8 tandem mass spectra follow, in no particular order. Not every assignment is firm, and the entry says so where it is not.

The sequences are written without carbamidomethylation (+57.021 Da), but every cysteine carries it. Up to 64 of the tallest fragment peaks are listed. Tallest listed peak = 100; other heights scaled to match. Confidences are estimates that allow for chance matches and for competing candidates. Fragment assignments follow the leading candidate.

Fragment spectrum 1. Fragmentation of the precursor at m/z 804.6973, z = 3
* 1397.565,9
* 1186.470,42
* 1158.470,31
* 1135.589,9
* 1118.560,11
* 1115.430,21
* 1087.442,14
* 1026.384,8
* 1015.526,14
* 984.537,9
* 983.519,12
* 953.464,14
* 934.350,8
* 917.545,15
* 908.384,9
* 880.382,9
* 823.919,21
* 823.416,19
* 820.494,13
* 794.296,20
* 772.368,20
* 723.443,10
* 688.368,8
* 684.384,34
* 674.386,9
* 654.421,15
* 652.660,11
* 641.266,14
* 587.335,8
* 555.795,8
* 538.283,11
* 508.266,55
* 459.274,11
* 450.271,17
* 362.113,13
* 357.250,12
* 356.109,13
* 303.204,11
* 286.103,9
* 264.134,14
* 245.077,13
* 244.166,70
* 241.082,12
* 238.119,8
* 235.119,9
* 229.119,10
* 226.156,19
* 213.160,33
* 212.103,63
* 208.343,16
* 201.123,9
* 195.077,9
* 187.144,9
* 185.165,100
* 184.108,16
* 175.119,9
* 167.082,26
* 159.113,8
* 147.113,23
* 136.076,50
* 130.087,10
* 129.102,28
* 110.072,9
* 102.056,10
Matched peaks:
| m/z | ion |
|---|---|
| 147.113 | y1 |
| 244.166 | y2 |
| 357.250 | y3 |
| 654.421 | y6 |
| 1015.526 | y9 |
| 508.266 | y9++ |
| 794.296 | b6 |
| 1115.430 | b9 |
| 1186.470 | b10 |
| 1397.565 | b12 |
| 129.102 | y1-H2O |
| 130.087 | y1-NH3 |
| 226.156 | y2-H2O |
| 723.443 | y7-H3PO4 |
| 820.494 | y8-H3PO4 |
| 917.545 | y9-H3PO4 |
| 459.274 | y9-H3PO4++ |
| 1026.384 | b8-H2O |
| 1087.442 | a9 |
| 1158.470 | a10 |
| 362.113 | int. PPS(ph) |
| 102.056 | Imm-E |
| 136.076 | Imm-Y |
Ranking:
  YDDREDYSAAPNPPS(ph)PSLLPK, near certain

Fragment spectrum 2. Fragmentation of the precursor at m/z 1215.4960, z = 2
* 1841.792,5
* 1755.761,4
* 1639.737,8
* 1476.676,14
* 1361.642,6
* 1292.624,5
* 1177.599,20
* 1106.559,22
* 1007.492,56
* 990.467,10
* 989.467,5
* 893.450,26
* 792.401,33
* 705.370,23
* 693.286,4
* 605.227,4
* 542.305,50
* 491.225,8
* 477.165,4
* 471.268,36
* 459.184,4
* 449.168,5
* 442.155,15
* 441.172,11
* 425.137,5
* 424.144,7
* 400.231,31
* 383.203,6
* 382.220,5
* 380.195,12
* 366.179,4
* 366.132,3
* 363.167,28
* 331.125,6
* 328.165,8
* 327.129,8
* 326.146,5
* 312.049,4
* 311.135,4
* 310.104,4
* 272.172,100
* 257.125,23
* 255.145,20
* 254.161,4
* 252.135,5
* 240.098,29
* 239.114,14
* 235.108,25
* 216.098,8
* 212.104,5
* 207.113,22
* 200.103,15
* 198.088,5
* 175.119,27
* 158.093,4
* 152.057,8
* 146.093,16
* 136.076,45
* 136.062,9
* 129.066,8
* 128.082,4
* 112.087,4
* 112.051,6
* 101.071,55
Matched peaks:
| m/z | ion |
|---|---|
| 175.119 | y1 |
| 272.172 | y2 |
| 400.231 | y3 |
| 471.268 | y4 |
| 542.305 | y5 |
| 705.370 | y6 |
| 792.401 | y7 |
| 893.450 | y8 |
| 1007.492 | y9 |
| 1106.559 | y10 |
| 1177.599 | y11 |
| 1292.624 | y12 |
| 235.108 | b2 |
| 363.167 | b3 |
| 491.225 | b4 |
| 693.286 | b6 |
| 158.093 | y1-NH3 |
| 254.161 | y2-H2O |
| 255.145 | y2-NH3 |
| 382.220 | y3-H2O |
| 383.203 | y3-NH3 |
| 990.467 | y9-NH3 |
| 1361.642 | y13-H3PO4 |
| 1476.676 | y14-H3PO4 |
| 1639.737 | y15-H3PO4 |
| 1841.792 | y17-H3PO4 |
| 207.113 | a2 |
| 198.088 | int. QS-H2O |
| 200.103 | int. AQ |
| 216.098 | int. QS |
| 257.125 | int. QQ |
| 331.125 | int. QSD |
| 366.132 | int. SDY |
| 459.184 | int. QQSD |
| 101.071 | Imm-Q |
| 112.087 | Imm-R-NH3 |
| 136.076 | Imm-Y |
Ranking:
  YAQQSDYDS(ph)DAVNTSYAAQPR, near certain

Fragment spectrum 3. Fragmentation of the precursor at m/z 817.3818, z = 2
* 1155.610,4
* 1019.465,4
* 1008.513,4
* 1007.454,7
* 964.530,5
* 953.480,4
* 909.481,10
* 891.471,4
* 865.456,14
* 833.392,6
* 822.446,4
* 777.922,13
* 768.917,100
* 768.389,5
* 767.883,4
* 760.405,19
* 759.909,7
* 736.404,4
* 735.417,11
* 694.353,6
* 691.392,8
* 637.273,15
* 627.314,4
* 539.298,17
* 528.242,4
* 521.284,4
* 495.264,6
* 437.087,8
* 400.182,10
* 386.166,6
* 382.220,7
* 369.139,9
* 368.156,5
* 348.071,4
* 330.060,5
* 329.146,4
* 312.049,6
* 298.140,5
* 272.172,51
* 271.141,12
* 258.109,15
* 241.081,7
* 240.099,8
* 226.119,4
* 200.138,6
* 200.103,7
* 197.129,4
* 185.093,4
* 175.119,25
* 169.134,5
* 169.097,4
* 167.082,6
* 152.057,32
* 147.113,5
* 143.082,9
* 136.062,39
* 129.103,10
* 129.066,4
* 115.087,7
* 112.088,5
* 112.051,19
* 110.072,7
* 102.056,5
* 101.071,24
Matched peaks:
| m/z | ion |
|---|---|
| 175.119 | y1 |
| 272.172 | y2 |
| 637.273 | y5 |
| 833.392 | y7 |
| 1007.454 | y9 |
| 143.082 | b2 |
| 271.141 | b3 |
| 400.182 | b4 |
| 528.242 | b5 |
| 627.314 | b6 |
| 539.298 | y5-H3PO4 |
| 735.417 | y7-H3PO4 |
| 822.446 | y8-H3PO4 |
| 909.481 | y9-H3PO4 |
| 115.087 | a2 |
| 768.389 | p-H3PO4++ |
| 329.146 | int. AQE |
| 368.156 | int. QEQ-H2O |
| 386.166 | int. QEQ |
| 101.071 | Imm-Q |
| 102.056 | Imm-E |
| 112.088 | Imm-R-NH3 |
Ranking:
  AAQEQVSSPVPTS(ph)PR, very likely

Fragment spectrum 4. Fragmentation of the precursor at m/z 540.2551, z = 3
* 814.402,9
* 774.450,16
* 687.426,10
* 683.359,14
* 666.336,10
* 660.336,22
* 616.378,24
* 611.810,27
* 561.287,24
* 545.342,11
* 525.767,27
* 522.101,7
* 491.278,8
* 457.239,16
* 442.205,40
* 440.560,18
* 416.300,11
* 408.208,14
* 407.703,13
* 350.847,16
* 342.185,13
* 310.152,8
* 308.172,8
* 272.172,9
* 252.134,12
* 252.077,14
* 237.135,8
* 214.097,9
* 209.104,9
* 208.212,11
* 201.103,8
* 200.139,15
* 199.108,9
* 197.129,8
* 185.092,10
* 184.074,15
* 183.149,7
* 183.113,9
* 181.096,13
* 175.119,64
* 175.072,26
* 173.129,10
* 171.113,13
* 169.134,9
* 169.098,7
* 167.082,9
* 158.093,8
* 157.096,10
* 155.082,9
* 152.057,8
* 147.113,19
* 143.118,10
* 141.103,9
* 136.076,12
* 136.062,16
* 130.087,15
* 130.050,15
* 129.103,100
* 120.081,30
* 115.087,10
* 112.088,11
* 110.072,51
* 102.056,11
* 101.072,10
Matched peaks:
| m/z | ion |
|---|---|
| 175.119 | y1 |
| 416.300 | y3 |
| 545.342 | y4 |
| 616.378 | y5 |
| 687.426 | y6 |
| 774.450 | y7 |
| 200.139 | b2 |
| 184.074 | b3++ |
| 158.093 | y1-NH3 |
| 183.113 | b2-NH3 |
| 102.056 | Imm-E |
| 112.088 | Imm-R-NH3 |
Ranking:
  AKS(ph)ETTM(ox)SAAELKR, toss-up
  AKSET(ph)TM(ox)SAAELKR, long shot
  AKSETT(ph)M(ox)SAAELKR, long shot
Positional isomers that this scan does not fully resolve.

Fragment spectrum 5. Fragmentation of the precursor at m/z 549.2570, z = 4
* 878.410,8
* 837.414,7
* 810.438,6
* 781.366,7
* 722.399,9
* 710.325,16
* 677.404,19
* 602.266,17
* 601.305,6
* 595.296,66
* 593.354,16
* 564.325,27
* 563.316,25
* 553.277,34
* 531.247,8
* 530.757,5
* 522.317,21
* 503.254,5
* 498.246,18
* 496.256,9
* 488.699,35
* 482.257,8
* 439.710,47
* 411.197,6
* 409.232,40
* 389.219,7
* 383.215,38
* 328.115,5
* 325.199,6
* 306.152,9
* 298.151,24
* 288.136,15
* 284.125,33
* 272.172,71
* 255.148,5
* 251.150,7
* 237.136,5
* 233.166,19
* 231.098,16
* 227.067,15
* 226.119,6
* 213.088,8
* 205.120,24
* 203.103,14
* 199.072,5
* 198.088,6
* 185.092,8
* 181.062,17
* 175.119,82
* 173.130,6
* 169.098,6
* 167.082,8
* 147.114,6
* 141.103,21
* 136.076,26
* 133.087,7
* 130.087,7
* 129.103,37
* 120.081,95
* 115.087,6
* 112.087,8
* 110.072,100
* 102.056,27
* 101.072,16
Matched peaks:
| m/z | ion |
|---|---|
| 175.119 | y1 |
| 383.215 | y3 |
| 498.246 | y4 |
| 595.296 | y5 |
| 298.151 | y5++ |
| 710.325 | y6 |
| 781.366 | y7 |
| 878.410 | y8 |
| 439.710 | y8++ |
| 496.256 | y9++ |
| 553.277 | y10++ |
| 488.699 | b8++ |
| 602.266 | b10++ |
| 601.305 | y11-NH3++ |
| 120.081 | b2-NH3++ |
| 325.199 | b3-H3PO4 |
| 411.197 | b7-H3PO4++ |
| 141.103 | int. PA-CO |
| 169.098 | int. PA |
| 185.092 | int. DP-CO |
| 213.088 | int. DP |
| 284.125 | int. PAD |
| 328.115 | int. DPD |
| 102.056 | Imm-E |
| 110.072 | Imm-H |
| 112.087 | Imm-R-NH3 |
Ranking:
  RVS(ph)THEEGINLPADPDAHR, likely
  RVST(ph)HEEGINLPADPDAHR, long shot
Positional isomers that this scan does not fully resolve.

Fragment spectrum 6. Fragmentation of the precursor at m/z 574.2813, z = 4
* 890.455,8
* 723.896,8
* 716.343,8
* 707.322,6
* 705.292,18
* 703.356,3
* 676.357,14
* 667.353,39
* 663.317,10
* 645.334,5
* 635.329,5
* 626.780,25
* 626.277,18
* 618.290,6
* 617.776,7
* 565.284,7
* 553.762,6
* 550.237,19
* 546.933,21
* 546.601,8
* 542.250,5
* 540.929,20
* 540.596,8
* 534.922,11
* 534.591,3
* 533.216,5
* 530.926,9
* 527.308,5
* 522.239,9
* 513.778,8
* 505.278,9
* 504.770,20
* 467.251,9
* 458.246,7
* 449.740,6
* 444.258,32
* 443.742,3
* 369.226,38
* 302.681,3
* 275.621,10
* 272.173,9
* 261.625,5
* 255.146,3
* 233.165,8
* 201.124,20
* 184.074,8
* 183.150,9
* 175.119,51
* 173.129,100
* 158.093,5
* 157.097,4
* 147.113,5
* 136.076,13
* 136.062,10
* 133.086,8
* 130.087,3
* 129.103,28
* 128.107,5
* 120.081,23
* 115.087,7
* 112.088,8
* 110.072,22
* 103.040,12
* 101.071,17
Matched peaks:
| m/z | ion |
|---|---|
| 175.119 | y1 |
| 444.258 | y4 |
| 553.762 | y9++ |
| 716.343 | y12++ |
| 201.124 | b2 |
| 158.093 | y1-NH3 |
| 504.770 | y9-H3PO4++ |
| 667.353 | y12-H3PO4++ |
| 723.896 | y13-H3PO4++ |
| 173.129 | a2 |
| 550.237 | int. PSNNH |
| 110.072 | Imm-H |
| 112.088 | Imm-R-NH3 |
Ranking:
  TVPSNNHLPIDNRPNT(ph)PTAR, very likely

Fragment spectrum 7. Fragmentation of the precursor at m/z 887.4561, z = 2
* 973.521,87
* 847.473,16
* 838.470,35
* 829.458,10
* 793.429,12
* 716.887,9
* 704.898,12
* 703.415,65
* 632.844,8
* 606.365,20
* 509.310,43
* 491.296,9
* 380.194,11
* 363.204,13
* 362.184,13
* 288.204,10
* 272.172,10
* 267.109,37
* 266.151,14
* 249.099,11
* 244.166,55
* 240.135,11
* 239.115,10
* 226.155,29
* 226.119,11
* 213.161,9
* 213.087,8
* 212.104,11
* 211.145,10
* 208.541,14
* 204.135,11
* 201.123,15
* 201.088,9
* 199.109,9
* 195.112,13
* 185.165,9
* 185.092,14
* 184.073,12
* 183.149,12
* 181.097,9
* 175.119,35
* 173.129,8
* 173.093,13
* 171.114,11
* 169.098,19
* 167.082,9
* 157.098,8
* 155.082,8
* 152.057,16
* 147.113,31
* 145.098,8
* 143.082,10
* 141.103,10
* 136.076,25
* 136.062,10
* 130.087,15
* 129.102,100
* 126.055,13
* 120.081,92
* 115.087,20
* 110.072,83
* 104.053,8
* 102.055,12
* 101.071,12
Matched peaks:
| m/z | ion |
|---|---|
| 147.113 | y1 |
| 244.166 | y2 |
| 509.310 | y5 |
| 606.365 | y6 |
| 703.415 | y7 |
| 267.109 | b2 |
| 380.194 | b3 |
| 793.429 | b6 |
| 129.102 | y1-H2O |
| 130.087 | y1-NH3 |
| 226.155 | y2-H2O |
| 249.099 | b2-H2O |
| 362.184 | b3-H2O |
| 973.521 | b8-H3PO4 |
| 632.844 | b11-H3PO4++ |
| 716.887 | b13-H3PO4++ |
| 239.115 | a2 |
| 838.470 | p-H3PO4++ |
| 141.103 | int. PA-CO |
| 169.098 | int. PA |
| 195.112 | int. PP |
| 266.151 | int. PPA |
| 363.204 | int. PPPA |
| 102.055 | Imm-E |
| 110.072 | Imm-H |
Ranking:
  HEIEKRPT(ph)PPPPAPK, near certain

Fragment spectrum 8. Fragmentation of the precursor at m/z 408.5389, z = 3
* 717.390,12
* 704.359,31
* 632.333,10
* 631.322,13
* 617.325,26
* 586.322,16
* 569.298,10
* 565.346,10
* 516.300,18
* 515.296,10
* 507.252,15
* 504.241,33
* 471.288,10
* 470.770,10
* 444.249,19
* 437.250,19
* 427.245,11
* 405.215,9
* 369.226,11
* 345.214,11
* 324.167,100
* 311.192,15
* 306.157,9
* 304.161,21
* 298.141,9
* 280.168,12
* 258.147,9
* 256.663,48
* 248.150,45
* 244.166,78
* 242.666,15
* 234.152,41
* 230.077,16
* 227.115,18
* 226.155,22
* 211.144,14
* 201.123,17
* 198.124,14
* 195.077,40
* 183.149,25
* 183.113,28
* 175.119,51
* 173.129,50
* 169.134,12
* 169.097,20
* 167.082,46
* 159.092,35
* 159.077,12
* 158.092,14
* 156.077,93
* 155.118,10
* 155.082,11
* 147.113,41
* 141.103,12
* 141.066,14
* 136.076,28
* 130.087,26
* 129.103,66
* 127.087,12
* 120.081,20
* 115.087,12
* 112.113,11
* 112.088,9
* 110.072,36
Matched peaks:
| m/z | ion |
|---|---|
| 147.113 | y1 |
| 244.166 | y2 |
| 471.288 | y4 |
| 586.322 | y5 |
| 129.103 | y1-H2O |
| 130.087 | y1-NH3 |
| 226.155 | y2-H2O |
| 569.298 | y5-NH3 |
| 169.097 | b2-NH3 |
Ranking:
  KGTGT(ph)LDNLPK, toss-up
  KGT(ph)GTLDNLPK, long shot
Positional isomers that this scan does not fully resolve.

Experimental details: Organism(s): Neurospora crassa. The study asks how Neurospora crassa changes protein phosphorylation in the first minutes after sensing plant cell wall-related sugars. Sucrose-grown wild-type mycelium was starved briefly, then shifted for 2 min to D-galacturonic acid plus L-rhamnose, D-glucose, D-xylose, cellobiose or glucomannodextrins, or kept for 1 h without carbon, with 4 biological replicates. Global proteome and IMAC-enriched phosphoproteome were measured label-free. The proteins had been digested by trypsin. Data acquired on Q Exactive.